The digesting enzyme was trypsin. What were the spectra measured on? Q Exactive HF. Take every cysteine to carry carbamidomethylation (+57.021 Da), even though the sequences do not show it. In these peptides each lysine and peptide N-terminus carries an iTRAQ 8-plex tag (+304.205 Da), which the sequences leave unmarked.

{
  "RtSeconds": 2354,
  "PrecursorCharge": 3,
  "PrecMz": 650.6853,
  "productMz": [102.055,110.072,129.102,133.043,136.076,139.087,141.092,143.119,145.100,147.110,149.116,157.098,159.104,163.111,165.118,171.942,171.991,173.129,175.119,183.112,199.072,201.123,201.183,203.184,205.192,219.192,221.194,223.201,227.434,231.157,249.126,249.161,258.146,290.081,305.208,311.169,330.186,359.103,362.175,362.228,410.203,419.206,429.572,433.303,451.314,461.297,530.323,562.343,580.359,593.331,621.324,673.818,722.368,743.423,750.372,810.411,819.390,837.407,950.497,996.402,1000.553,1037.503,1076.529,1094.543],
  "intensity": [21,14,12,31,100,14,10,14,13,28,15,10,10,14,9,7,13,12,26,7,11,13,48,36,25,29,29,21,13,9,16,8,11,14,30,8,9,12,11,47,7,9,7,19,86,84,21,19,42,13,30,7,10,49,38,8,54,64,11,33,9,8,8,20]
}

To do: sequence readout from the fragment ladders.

With m/z 650.6853 and charge 3+, the precursor has a neutral mass of 1949.034 Da.

Start at 19.018 (water plus a proton) and follow the y series from the C-terminus:
y1 451.314: +432.296 = K(+304.21)
y2 580.359: +129.045 = E
y3 743.423: +163.064 = Y
y? 1000.553: +257.130 = a mass that would fit A + W, or R + T
MH+ exceeds the last y ion by 949.49, corresponding to an unassigned stretch

b ladder, starting at 1.007 for a proton, read from the N-terminus:
b1 362.228: +361.221 = G with the terminal +304.21
b2 461.297: +99.069 = V
b3 621.324: +160.027 = C(+57.02)
b4 750.372: +129.048 = E
b5 837.407: +87.035 = S
b6 950.497: +113.090 = L/I
b8 1094.543: +144.046 = a mass that would fit G + S

Across the two ladders, b 1094.543 to the complement of y 743.423: 113.08 = L/I

Partial sequence: GVCESL[gap 144.046]LYEK. L stands for leucine or isoleucine, which have the same mass.

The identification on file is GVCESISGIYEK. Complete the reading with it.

SG weighs 144.053, for the gap of 144.046.
Whole peptide: calculated 1949.039 Da, measured 1949.034.

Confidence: 99%
Peak labels: 451.314 (y1), 580.359 (y2), 743.423 (y3), 1000.553 (y6), 362.228 (b1), 461.297 (b2), 621.324 (b3), 750.372 (b4), 837.407 (b5), 950.497 (b6), 1037.503 (b7), 1094.543 (b8), 562.343 (y2-H2O), 819.390 (b5-H2O), 1076.529 (b8-H2O), 433.303 (a2), 593.331 (a3), 173.129 (int SI-CO), 183.112 (int SI-H2O), 201.123 (int SI), 290.081 (int CE), 102.055 (imm(E)), 133.043 (imm(C(cam))), 136.076 (imm(Y)), 305.208 (intact tag)